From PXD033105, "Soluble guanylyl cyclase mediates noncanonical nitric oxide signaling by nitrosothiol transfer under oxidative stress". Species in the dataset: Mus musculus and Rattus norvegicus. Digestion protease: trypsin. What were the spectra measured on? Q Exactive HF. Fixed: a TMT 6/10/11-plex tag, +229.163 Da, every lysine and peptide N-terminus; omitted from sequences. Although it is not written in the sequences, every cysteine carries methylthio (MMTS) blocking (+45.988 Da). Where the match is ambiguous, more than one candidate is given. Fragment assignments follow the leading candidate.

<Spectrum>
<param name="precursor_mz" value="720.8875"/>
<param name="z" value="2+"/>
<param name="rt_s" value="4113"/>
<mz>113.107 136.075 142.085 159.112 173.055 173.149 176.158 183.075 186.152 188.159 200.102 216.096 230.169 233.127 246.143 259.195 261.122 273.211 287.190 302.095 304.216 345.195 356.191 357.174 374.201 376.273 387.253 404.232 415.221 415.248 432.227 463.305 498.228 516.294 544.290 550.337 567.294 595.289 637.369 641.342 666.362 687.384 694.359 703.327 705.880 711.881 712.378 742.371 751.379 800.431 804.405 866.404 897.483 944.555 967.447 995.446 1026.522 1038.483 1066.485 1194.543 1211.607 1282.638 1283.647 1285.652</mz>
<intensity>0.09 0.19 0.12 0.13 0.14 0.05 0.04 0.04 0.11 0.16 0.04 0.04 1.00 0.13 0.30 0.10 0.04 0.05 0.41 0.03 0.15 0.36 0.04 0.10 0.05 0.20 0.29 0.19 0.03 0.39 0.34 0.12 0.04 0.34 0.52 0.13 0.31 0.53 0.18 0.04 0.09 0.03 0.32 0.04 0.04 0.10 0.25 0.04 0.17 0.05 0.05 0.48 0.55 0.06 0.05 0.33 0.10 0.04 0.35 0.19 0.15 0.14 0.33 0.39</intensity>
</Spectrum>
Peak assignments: immonium Y (136.075); tag ion (230.169); a1+ (259.195); b1+ (287.190); y1+ (376.273); a2+ (387.253); b2+ (415.248); y2+ (463.305); a3+ (516.294); b3+ (544.290); y3+ (550.337); y4+ (637.369); b4+ (641.342); precursor-H2O++ (711.881); precursor-NH3++ (712.378); y5+ (800.431); b5+ (804.405); y6+ (897.483); y7+ (1026.522)
Leading candidate: GQEPYSSSK, confident, 99%
Modified residues: only the fixed ones
Monoisotopic mass: 1439.7662 Da
Error: -4.0 ppm
Explained intensity: 42%
Protein: 3-keto-steroid reductase/17-beta-hydroxysteroid dehydrogenase 7 (Hsd17b7, Q62904)
Location: 189-197